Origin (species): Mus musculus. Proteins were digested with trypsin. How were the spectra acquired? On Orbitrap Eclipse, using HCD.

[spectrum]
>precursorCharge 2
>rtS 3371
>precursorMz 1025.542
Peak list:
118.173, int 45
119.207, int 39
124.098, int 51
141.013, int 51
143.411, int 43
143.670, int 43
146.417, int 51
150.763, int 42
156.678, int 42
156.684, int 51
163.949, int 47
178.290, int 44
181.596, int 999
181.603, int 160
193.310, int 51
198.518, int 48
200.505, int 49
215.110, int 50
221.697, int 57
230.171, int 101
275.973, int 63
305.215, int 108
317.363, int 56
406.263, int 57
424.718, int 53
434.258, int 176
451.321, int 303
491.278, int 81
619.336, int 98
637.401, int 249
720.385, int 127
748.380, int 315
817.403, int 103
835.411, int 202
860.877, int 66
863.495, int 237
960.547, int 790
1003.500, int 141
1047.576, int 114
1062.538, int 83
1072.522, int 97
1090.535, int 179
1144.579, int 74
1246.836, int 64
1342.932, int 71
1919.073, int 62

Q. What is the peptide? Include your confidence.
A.
* [TMTpro]-EGQESPASPPEWK[TMTpro] 0.99

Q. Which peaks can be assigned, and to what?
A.
305.215: whole tag
406.263: a1
434.258: b1
451.321: y1
491.278: b2
619.336: b3
637.401: y2
720.385: a4
748.380: b4
817.403: b5-H2O
835.411: b5
863.495: y4
960.547: y5
1003.500: b7
1047.576: y6
1062.538: a8
1072.522: b8-H2O
1090.535: b8

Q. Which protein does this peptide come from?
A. Dimethylglycine dehydrogenase, mitochondrial (Dmgdh, Q9DBT9), residues 28 to 40.

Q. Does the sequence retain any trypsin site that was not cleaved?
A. Zero missed sites.

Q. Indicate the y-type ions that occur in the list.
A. y1, y2, y4, y5 and y6.